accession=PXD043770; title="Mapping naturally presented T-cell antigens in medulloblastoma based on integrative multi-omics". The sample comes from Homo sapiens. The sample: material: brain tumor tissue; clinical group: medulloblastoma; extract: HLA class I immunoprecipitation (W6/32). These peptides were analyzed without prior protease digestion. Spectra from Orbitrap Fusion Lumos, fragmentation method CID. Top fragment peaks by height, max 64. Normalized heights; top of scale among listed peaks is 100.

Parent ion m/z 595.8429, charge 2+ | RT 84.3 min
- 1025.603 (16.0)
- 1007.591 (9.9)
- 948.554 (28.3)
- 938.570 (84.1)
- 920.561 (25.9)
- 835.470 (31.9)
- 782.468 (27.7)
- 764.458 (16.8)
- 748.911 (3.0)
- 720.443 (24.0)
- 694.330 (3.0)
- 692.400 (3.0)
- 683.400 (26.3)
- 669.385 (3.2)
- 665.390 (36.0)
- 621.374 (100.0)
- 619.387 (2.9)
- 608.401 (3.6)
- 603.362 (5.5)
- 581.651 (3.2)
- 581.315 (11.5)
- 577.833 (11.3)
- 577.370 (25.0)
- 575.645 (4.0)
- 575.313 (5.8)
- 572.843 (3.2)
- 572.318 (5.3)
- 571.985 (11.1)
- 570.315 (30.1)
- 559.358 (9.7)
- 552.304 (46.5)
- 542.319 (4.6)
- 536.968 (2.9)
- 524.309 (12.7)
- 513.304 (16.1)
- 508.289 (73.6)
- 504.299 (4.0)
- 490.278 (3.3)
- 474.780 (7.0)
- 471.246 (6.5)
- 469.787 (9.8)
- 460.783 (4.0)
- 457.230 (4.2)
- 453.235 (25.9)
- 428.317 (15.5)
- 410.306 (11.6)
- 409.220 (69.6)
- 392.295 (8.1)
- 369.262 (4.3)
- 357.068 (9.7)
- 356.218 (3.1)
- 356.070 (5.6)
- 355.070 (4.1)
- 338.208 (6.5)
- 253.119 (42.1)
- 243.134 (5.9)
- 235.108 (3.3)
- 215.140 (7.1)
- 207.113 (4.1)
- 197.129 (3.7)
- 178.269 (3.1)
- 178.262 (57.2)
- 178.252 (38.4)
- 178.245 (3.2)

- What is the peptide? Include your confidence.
  * EILDVIVRSF, 99%

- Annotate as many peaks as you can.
  621.374 [y5]; 938.570 [b8]; 508.289 [y4]; 409.220 [y3]; 552.304 [b5-H2O]; 253.119 [y2]; 665.390 [b6-H2O]; 835.470 [y7]; 570.315 [b5]; 948.554 [y8]; 782.468 [b7]; 683.400 [b6]; 453.235 [b4-H2O]; 920.561 [b8-H2O]; 720.443 [y6]; 764.458 [b7-H2O]; 513.304 [b9(2+)]; 1025.603 [b9]; 1007.591 [b9-H2O]; 469.787 [b8(2+)]; 215.140 [a2]; 474.780 [y8(2+)]; 471.246 [b4]; 338.208 [b3-H2O]; 243.134 [b2]; 603.362 [y5-H2O]; 542.319 [a5]; 369.262 [internal-IVR]; 504.299 [b9-H2O(2+)]; 460.783 [b8-H2O(2+)]; 235.108 [y2-H2O]; 490.278 [y4-H2O]; 356.218 [b3]

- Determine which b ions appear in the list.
  b2, b3, b4, b5, b6, b7, b8 and b9.